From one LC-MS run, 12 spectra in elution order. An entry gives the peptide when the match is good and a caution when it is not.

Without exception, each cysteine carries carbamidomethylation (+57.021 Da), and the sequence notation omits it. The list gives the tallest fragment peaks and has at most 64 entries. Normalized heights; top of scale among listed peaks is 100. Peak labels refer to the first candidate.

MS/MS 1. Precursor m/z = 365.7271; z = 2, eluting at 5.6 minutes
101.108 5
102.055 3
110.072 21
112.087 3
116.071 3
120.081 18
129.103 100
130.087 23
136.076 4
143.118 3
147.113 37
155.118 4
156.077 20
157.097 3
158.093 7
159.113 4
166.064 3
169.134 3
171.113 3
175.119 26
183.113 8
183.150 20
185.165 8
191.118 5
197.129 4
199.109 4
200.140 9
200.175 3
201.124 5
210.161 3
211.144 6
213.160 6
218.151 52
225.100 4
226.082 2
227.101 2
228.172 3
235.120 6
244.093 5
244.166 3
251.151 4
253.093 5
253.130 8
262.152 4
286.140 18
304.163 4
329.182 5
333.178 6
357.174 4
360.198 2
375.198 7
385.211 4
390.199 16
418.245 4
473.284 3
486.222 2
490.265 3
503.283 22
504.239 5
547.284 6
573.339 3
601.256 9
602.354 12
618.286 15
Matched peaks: 147.113 is y1 | 218.151 is y2 | 333.178 is y3 | 390.199 is y4 | 503.283 is y5 | 602.354 is y6 | 228.172 is b2 | 129.103 is y1-18 | 130.087 is y1-17 | 200.140 is y2-18 | 201.124 is y2-17 | 210.161 is b2-18 | 211.144 is b2-17 | 101.108 is a1 | 200.175 is a2 | 244.093 is internal GDA | 286.140 is internal LGD | 385.211 is internal VLGD
Assignment: KVLGDAK
Confidence in the match: confident, 99%
Modifications: none
Chemical formula: C32H59N9O10
Calculated monoisotopic mass: 729.4385 Da
Observed mass: 729.440 Da

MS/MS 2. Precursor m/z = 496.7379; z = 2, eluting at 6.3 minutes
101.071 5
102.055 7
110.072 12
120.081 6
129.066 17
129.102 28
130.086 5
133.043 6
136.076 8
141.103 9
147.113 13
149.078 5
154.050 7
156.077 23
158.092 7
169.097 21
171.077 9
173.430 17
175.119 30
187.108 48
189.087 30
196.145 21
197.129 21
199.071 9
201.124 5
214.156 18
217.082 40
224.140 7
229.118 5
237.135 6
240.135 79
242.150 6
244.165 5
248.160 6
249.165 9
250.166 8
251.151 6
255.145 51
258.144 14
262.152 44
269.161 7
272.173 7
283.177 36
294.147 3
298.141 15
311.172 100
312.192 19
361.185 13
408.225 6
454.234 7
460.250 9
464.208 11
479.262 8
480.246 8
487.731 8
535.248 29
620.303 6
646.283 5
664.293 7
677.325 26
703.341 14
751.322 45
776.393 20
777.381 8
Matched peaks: 175.119 is y1 | 620.303 is y6 | 677.325 is y7 | 776.393 is y8 | 217.082 is b2 | 158.092 is y1-17 | 199.071 is b2-18 | 298.141 is b3-18 | 189.087 is a2 | 487.731 is p-18(2+) | 102.055 is Imm-E
Assignment: SEVGSTEGAR
Confidence in the match: probable, 90%
Modifications: none
Chemical formula: C38H65N13O18
Calculated monoisotopic mass: 991.4571 Da
Observed mass: 991.461 Da

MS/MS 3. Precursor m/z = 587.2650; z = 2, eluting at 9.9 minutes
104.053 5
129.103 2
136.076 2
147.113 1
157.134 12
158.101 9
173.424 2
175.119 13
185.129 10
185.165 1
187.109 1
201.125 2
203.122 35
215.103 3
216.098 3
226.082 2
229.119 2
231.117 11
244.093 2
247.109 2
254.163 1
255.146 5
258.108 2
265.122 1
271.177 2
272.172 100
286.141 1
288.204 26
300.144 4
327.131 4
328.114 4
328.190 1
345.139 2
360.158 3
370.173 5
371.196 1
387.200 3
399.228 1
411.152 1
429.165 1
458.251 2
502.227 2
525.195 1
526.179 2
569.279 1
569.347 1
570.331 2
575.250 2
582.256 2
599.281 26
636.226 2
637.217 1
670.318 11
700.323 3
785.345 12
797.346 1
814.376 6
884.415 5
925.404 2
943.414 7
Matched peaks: 175.119 is y1 | 272.172 is y2 | 387.200 is y3 | 502.227 is y4 | 599.281 is y5 | 300.144 is y5(2+) | 700.323 is y6 | 814.376 is y7 | 943.414 is y8 | 231.117 is b2 | 360.158 is b3 | 575.250 is b5 | 254.163 is y2-18 | 255.146 is y2-17 | 370.173 is y3-17 | 582.256 is y5-17 | 797.346 is y7-17 | 925.404 is y8-18 | 203.122 is a2 | 201.125 is internal VE-28 | 216.098 is internal NT | 226.082 is internal EN-18 | 229.119 is internal VE | 244.093 is internal EN | 327.131 is internal ENT-18 | 328.114 is internal PDD | 345.139 is internal ENT | 429.165 is internal TPDD | 104.053 is Imm-M
Assignment: MVENTPDDPR
Confidence in the match: confident, 99%
Modifications: none
Chemical formula: C47H76N14O19S
Calculated monoisotopic mass: 1172.5132 Da
Observed mass: 1172.515 Da

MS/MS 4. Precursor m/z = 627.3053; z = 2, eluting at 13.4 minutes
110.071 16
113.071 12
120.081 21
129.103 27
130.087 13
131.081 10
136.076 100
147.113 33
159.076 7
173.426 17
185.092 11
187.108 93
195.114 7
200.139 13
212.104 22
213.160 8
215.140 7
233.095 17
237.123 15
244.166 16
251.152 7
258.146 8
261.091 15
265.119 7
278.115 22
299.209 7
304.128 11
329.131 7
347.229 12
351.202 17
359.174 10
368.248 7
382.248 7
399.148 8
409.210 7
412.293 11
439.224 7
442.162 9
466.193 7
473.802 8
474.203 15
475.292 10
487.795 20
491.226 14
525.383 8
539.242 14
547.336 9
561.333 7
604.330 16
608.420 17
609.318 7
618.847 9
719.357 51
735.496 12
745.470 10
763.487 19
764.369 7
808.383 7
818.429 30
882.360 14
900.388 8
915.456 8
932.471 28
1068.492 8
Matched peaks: 147.113 is y1 | 347.229 is y3 | 475.292 is y4 | 604.330 is y5 | 719.357 is y6 | 818.429 is y7 | 932.471 is y8 | 159.076 is b2 | 129.103 is y1-18 | 130.087 is y1-17 | 915.456 is y8-17 | 304.128 is b3-18 | 131.081 is a2 | 136.076 is Imm-Y
Assignment: GTYNVDEQSIK
Confidence in the match: confident, 99%
Modifications: none
Chemical formula: C53H84N14O21
Calculated monoisotopic mass: 1252.5935 Da
Observed mass: 1252.596 Da

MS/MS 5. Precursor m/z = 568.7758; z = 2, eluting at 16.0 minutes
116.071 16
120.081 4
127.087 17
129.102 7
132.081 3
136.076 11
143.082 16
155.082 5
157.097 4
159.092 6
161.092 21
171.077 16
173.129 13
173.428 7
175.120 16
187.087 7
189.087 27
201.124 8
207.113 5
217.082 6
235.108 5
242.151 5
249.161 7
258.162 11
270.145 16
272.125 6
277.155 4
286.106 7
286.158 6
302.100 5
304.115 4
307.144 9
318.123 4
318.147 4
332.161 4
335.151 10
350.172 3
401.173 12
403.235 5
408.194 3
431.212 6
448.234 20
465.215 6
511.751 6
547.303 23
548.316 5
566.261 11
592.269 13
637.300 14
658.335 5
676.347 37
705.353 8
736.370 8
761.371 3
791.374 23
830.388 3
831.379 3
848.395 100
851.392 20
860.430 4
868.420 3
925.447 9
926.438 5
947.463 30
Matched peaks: 307.144 is y2 | 408.194 is y3 | 465.215 is y4 | 566.261 is y5 | 637.300 is y6 | 736.370 is y7 | 851.392 is y8 | 286.158 is b2 | 129.102 is y1-18 | 258.162 is a2 | 159.092 is Imm-W
Assignment: VWDVATGTCK
Confidence in the match: probable, 90%
Modifications: only the fixed ones
Chemical formula: C49H77N13O16S
Calculated monoisotopic mass: 1135.5332 Da
Observed mass: 1135.537 Da
Another precursor seems to contribute: STVGDEVLCR, 2+, precursor 568.27. Ions: 175.120 is y1 | 189.087 is b2 | 335.151 is y2 | 448.234 is y3 | 547.303 is y4 | 676.347 is y5 | 791.374 is y6 | 848.395 is y7 | 947.463 is y8

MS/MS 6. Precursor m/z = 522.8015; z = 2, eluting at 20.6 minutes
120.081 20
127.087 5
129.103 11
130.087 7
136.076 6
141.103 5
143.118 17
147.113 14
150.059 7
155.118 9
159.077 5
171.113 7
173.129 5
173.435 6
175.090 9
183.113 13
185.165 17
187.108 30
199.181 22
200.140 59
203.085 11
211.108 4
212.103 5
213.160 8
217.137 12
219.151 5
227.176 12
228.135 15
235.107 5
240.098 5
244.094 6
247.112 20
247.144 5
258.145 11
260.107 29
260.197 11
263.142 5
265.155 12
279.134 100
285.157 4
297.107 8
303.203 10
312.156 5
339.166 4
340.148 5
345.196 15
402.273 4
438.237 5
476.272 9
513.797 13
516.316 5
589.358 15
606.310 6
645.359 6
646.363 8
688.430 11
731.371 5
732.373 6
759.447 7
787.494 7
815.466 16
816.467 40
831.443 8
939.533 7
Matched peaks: 147.113 is y1 | 260.197 is y2 | 476.272 is y4 | 589.358 is y5 | 688.430 is y6 | 787.494 is y7 | 129.103 is y1-18 | 130.087 is y1-17 | 240.098 is b2-18 | 339.166 is b3-18 | 340.148 is b3-17 | 438.237 is b4-18 | 513.797 is p-18(2+)
Assignment: QEVVLSELK
Confidence in the match: probable, 90%
Modifications: none
Chemical formula: C46H81N11O16
Calculated monoisotopic mass: 1043.5863 Da
Observed mass: 1043.588 Da
Another precursor seems to contribute: NLGLENVGVK, 2+, precursor 521.80. Ions: 228.135 is b2 | 285.157 is b3 | 303.203 is y3 | 402.273 is y4 | 516.316 is y5 | 645.359 is y6 | 815.466 is y8

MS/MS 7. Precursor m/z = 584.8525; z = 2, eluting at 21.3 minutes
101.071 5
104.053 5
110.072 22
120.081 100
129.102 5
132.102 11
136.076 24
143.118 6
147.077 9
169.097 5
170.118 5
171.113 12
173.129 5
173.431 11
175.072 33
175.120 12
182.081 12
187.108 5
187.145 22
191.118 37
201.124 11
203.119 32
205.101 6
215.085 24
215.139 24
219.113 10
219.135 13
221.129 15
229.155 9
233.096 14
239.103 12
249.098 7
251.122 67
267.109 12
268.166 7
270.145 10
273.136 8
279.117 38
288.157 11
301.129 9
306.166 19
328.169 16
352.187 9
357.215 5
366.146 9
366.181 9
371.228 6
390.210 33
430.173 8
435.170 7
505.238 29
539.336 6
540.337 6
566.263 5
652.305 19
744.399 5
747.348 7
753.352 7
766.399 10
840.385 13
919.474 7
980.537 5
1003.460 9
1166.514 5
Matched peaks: 171.113 is b2 | 371.228 is b4 | 129.102 is y1-18 | 229.155 is y2-17 | 143.118 is a2
Assignment: VAVTVDAPAVVK
Confidence in the match: possible, 60%
Also possible: none of these (possible, 40%)
Observed mass: 1167.690 Da

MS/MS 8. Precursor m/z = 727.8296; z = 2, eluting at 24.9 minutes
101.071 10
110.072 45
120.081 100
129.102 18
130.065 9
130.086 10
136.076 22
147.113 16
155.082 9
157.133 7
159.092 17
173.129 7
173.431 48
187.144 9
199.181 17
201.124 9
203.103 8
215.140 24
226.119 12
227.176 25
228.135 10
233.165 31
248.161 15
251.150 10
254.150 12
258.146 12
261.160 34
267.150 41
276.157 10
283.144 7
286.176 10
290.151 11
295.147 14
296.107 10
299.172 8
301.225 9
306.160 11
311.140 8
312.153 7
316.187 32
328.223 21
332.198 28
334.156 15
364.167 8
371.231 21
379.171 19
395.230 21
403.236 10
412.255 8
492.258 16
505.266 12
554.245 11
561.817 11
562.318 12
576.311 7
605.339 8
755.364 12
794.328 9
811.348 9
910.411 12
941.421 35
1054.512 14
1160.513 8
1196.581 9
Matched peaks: 147.113 is y1 | 276.157 is y2 | 554.245 is y4 | 811.348 is y6 | 910.411 is y7 | 1160.513 is y9 | 295.147 is b2 | 129.102 is y1-18 | 130.086 is y1-17 | 258.146 is y2-18 | 794.328 is y6-17 | 364.167 is b3-18 | 267.150 is a2 | 101.071 is Imm-Q | 120.081 is Imm-F | 136.076 is Imm-Y
Assignment: FFSYVQEYDEK
Confidence in the match: confident, 99%
Modifications: none
Chemical formula: C69H91N13O22
Calculated monoisotopic mass: 1453.6402 Da
Observed mass: 1453.645 Da

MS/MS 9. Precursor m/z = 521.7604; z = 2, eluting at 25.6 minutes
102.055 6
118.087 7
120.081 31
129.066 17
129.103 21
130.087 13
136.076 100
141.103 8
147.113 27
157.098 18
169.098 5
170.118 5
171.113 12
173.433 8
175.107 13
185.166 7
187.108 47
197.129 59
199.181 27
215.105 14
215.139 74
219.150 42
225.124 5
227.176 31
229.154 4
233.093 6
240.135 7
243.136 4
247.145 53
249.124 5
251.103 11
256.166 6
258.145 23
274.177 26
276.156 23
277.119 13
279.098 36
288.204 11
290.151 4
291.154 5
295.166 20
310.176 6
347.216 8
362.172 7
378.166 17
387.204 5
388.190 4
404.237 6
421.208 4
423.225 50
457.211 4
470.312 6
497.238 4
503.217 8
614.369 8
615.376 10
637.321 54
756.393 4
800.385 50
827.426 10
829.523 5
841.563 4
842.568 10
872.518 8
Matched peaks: 147.113 is y1 | 276.156 is y2 | 423.225 is y3 | 637.321 is y5 | 800.385 is y6 | 243.136 is b2 | 129.103 is y1-18 | 130.087 is y1-17 | 258.145 is y2-18 | 225.124 is b2-18 | 388.190 is b3-18 | 503.217 is b4-18 | 102.055 is a1 | 215.139 is a2 | 187.108 is internal DV-28 | 215.105 is internal DV | 219.150 is internal VF-28 | 247.145 is internal VF | 249.124 is internal FE-28 | 251.103 is internal YD-28 | 277.119 is internal FE | 279.098 is internal YD | 362.172 is internal DVF | 378.166 is internal YDV | 120.081 is Imm-F | 136.076 is Imm-Y
Assignment: EIYDVFEK
Confidence in the match: confident, 98%
Modifications: none
Chemical formula: C49H71N9O16
Calculated monoisotopic mass: 1041.5019 Da
Observed mass: 1041.506 Da

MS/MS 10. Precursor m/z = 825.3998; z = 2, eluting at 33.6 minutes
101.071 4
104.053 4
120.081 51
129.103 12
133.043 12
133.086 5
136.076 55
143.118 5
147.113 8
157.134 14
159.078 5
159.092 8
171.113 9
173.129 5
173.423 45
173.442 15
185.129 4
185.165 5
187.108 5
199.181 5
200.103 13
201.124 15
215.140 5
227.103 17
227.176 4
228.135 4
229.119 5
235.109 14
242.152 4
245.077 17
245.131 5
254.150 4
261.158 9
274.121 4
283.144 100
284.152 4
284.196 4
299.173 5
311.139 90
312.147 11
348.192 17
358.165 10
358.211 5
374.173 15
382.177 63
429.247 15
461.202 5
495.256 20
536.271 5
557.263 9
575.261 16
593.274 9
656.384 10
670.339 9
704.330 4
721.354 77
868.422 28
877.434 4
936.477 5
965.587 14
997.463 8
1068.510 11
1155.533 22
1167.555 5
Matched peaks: 147.113 is y1 | 261.158 is y2 | 348.192 is y3 | 721.354 is y6 | 868.422 is y7 | 997.463 is y8 | 1068.510 is y9 | 670.339 is y12(2+) | 311.139 is b2 | 382.177 is b3 | 495.256 is b4 | 1155.533 is b10 | 129.103 is y1-18 | 704.330 is y6-17 | 283.144 is a2 | 157.134 is internal AI-28 | 159.078 is internal SA | 173.129 is internal IS-28 | 185.129 is internal AI | 201.124 is internal IS | 227.103 is internal PE | 235.109 is internal YA | 245.131 is internal FP | 374.173 is internal EFP | 461.202 is internal PEFS | 120.081 is Imm-F | 136.076 is Imm-Y
Assignment: FYAISAEFPEFSNK
Confidence in the match: confident, 99%
Modifications: none
Chemical formula: C79H108N16O23
Calculated monoisotopic mass: 1648.7773 Da
Observed mass: 1648.785 Da

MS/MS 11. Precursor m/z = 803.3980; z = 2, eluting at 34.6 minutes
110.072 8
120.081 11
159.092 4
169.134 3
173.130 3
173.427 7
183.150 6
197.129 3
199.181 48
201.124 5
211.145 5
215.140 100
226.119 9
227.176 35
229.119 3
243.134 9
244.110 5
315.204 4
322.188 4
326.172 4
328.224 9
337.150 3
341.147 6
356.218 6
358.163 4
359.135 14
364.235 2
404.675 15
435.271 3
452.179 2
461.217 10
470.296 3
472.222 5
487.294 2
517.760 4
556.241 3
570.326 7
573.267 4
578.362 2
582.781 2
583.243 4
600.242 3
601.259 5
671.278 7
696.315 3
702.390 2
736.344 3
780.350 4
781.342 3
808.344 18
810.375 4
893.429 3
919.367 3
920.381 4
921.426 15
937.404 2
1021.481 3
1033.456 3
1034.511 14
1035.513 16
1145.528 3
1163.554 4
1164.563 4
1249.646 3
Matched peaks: 315.204 is y3 | 570.326 is y6 | 1145.528 is y11 | 573.267 is y11(2+) | 201.124 is b2 | 921.426 is b8 | 173.130 is a2 | 120.081 is Imm-F
Assignment: ISLFDVMDDPSAPAK
Confidence in the match: probable, 90%
Modifications: none
Chemical formula: C71H112N16O24S
Calculated monoisotopic mass: 1604.7756 Da
Observed mass: 1604.781 Da

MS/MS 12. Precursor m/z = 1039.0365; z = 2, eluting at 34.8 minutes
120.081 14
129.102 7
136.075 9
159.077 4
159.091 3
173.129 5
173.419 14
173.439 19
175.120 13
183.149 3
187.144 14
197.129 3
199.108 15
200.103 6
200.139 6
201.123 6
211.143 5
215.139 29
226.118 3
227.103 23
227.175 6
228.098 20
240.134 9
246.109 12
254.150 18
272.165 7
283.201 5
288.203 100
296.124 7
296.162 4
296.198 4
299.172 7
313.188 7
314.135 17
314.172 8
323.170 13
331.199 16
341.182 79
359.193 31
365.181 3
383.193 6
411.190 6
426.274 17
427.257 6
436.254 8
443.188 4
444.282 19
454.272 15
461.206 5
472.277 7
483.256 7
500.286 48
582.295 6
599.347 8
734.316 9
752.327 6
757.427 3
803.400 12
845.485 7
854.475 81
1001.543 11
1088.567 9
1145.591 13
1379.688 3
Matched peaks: 175.120 is y1 | 288.203 is y2 | 500.286 is y4 | 599.347 is y5 | 757.427 is y7 | 854.475 is y8 | 1001.543 is y9 | 1088.567 is y10 | 1145.591 is y11 | 1379.688 is y13 | 803.400 is y15(2+) | 215.139 is b2 | 272.165 is b3 | 359.193 is b4 | 472.277 is b5 | 483.256 is y4-17 | 197.129 is b2-18 | 254.150 is b3-18 | 341.182 is b4-18 | 454.272 is b5-18 | 187.144 is a2 | 331.199 is a4 | 444.282 is a5 | 159.077 is internal TG | 173.129 is internal SI-28 | 183.149 is internal IP-28 | 199.108 is internal PE-28 | 201.123 is internal SI | 211.143 is internal IP | 227.103 is internal PE | 228.098 is internal TGS-18 | 246.109 is internal TGS | 296.124 is internal PES-18 | 314.135 is internal PES | 461.206 is internal PESF | 120.081 is Imm-F
Assignment: LTGSIPESFGSFPGTVPDLR
Confidence in the match: confident, 99%
Modifications: none
Chemical formula: C94H145N23O30
Calculated monoisotopic mass: 2076.0528 Da
Observed mass: 2076.058 Da

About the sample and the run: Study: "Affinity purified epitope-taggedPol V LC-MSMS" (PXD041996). The sample analysed here came from Arabidopsis thaliana. RNA polymerase V was affinity purified from an Arabidopsis thaliana T87 cell line stably expressing FLAG-tagged NRPE1 and analysed by LC-MS/MS to confirm its subunit composition, supporting a cryo-EM structure of the Pol V elongation complex bound to KTF1. A single run was acquired. Anti-FLAG affinity purification of Pol V from T87 cells, anion exchange, filter-aided urea/IAA processing, trypsin digestion; C18 nanoLC 60 min gradient, Q Exactive data-dependent top 10 HCD. Sample conditions: strain: T87 cell line; material: cultured cells; genotype: stably expressing 3xFLAG-10xHis-NRPE1 and GFP; extract: anti-FLAG affinity purified Pol V complex; medium: JPL3 medium. Digest: trypsin. Spectra were recorded on Q Exactive using HCD fragmentation.